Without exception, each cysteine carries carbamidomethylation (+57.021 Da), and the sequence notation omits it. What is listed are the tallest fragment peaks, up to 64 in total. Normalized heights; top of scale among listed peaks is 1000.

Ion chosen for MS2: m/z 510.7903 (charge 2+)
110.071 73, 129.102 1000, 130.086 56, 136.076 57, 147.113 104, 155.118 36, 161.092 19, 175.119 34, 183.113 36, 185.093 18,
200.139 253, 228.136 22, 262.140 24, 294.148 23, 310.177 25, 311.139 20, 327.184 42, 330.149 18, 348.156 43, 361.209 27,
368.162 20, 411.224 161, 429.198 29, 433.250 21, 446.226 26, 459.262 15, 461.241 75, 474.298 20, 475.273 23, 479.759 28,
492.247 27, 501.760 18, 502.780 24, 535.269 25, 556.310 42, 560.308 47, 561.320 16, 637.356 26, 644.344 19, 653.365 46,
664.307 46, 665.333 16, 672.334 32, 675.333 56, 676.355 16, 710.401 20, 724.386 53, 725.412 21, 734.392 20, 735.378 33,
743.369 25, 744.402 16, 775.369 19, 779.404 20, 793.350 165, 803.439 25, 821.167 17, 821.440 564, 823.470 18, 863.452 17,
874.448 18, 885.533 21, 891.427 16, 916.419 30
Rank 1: AKPSYLVDK 99%
Elemental formula: C47H77N11O14 | Calculated mass: 1019.5651 Da | Share of listed intensity explained: 67%
Matched peaks:
m/z 129.10: y1-18
m/z 821.44: y7
m/z 200.14: b2
m/z 411.22: y7^2
m/z 147.11: y1
m/z 461.24: PSYL internal
m/z 136.08: Imm-Y
m/z 130.09: y1-17
m/z 675.33: PSYLVD internal
m/z 724.39: y6
m/z 560.31: PSYLV internal
m/z 348.16: PSY internal
m/z 183.11: b2-17
m/z 361.21: y3
m/z 637.36: y5
m/z 310.18: y5-18^2
m/z 262.14: y2
m/z 475.27: y8^2

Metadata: The sample was prepared from Scophthalmus maximus. Sample conditions: material: liver lipid droplets; time: 48 hours post-injection; treatment: PBS injection (control). The proteins were cleaved with trypsin. How were the spectra acquired? On Q Exactive HF, using HCD.